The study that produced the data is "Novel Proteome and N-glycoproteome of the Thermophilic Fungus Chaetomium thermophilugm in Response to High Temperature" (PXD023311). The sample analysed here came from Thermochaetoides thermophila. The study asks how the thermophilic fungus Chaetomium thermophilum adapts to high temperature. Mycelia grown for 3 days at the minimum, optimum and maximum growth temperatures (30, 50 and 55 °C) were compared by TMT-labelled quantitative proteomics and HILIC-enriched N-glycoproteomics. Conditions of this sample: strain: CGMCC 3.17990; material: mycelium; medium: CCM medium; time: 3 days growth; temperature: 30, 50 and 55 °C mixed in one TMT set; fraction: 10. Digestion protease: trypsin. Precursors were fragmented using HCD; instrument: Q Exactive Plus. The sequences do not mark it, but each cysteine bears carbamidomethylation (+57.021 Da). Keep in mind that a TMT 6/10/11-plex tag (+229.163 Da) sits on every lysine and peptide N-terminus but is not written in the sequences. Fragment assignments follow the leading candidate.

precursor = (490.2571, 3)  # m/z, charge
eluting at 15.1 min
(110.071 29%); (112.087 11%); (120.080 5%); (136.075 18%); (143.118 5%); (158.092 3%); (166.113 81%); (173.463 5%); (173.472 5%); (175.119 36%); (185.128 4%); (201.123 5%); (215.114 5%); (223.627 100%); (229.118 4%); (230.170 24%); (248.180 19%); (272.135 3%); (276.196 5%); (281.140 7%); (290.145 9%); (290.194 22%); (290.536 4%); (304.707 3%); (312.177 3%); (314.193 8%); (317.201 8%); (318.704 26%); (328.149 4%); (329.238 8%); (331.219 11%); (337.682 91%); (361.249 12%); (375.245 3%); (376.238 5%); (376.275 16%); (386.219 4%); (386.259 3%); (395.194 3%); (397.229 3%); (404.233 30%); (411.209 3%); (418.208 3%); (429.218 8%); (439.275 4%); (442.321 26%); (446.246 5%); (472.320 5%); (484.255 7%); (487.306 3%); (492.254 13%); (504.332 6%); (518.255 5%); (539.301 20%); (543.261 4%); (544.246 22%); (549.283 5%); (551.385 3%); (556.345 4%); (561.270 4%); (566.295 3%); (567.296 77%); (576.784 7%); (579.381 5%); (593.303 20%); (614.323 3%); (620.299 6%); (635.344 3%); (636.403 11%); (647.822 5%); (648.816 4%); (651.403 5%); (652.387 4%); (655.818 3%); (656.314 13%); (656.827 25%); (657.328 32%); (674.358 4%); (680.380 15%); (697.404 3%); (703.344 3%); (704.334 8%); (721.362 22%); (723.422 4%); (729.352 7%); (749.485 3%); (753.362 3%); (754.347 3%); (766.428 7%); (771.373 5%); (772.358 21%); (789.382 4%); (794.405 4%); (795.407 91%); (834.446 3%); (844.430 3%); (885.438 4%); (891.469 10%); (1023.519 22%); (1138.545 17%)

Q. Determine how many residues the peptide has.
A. 10 amino acid residues.

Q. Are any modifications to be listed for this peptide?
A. No, there is none to report.

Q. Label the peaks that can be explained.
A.
112.087  immonium R-NH3
136.075  immonium Y
158.092  y1-NH3
166.113  y2 2+
175.119  y1
201.123  ID-CO internal
215.114  y3-NH3 2+
223.627  y3 2+
229.118  ID internal
230.170  intact tag
272.135  y4-H2O 2+
281.140  y4 2+
314.193  y2-NH3
317.201  b1
331.219  y2
337.682  y5 2+
376.238  a2
386.219  b2-H2O
395.194  y6 2+
404.233  b2
429.218  y3-NH3
446.246  y3
484.255  prec-H2O 3+
539.301  a3
543.261  y4-H2O
544.246  y4-NH3
549.283  b3-H2O
561.270  y4
567.296  b3
576.784  y9 2+
647.822  b9 2+
652.387  a4
657.328  y5-NH3
674.358  y5
680.380  b4
771.373  y6-H2O
772.358  y6-NH3
789.382  y6
795.407  b5
885.438  y7-NH3
1023.519  b7
1138.545  b8

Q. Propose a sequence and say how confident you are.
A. SSYIDLDDRR 99%

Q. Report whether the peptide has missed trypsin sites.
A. Yes: after R9 (1 in all).

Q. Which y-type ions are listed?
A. y1, y2, y3, y4, y5, y6 and y9.

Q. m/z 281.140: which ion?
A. The peak at m/z 281.140 is y4 2+: the last 4 residues (DDRR), charge 2+.